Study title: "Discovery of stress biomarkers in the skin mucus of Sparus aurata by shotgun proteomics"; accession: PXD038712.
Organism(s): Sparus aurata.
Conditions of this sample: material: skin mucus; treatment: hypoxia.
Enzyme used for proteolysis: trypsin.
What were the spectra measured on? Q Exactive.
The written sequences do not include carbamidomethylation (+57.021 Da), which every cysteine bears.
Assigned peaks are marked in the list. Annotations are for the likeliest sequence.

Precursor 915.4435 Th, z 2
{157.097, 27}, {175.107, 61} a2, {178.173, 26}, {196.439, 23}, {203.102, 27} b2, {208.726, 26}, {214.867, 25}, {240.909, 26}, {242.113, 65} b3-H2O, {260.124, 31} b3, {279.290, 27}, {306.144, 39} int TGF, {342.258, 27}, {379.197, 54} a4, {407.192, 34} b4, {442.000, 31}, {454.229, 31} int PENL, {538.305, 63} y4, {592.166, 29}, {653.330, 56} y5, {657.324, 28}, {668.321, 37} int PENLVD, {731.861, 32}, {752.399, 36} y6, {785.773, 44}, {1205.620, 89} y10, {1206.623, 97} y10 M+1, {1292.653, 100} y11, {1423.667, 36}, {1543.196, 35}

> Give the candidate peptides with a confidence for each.
- TTGFMSPENLVDFLMK (99%)